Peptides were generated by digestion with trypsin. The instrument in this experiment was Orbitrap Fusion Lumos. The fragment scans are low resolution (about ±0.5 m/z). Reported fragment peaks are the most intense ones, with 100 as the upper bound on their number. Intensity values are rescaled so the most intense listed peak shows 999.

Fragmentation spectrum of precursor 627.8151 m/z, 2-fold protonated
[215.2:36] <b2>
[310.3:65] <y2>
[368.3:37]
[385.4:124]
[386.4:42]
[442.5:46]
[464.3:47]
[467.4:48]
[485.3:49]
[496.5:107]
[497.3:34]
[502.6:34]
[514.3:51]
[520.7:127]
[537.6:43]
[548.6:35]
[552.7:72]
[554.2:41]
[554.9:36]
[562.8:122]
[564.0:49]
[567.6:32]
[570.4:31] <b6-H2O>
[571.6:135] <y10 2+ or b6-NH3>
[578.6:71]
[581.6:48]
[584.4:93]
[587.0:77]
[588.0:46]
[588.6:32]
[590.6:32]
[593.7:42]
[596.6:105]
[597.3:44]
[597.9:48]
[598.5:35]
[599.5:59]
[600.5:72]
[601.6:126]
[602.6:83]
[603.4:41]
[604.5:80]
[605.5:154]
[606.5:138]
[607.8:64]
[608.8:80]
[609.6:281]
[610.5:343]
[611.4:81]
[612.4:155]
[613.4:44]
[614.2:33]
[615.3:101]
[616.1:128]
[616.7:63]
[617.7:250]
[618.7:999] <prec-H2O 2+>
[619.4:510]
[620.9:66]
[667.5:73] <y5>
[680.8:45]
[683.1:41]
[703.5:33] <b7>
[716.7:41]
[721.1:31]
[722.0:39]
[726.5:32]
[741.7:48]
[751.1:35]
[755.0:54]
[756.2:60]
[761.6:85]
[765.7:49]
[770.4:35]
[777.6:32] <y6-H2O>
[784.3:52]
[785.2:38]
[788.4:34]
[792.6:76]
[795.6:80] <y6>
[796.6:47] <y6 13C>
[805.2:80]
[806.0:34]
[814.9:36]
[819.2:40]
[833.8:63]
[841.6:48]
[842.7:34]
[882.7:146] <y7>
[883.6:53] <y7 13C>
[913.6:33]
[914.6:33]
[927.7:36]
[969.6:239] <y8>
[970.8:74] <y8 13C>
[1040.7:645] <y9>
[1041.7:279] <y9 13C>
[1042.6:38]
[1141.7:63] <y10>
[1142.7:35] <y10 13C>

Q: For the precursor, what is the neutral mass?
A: In daltons, 1253.616, from (m/z − 1.00728) × 2.

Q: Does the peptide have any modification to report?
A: No modifications to list.

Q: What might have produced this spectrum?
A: ITASSQDEIYK (99%)

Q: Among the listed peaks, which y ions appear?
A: y2, y5, y6, y7, y8, y9 and y10.

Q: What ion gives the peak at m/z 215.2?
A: m/z 215.2 is identified as b2, representing the first 2 residues (IT), charge 1+.

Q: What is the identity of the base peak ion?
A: For m/z 618.7, the assignment is prec-H2O 2+: the whole peptide after loss of water.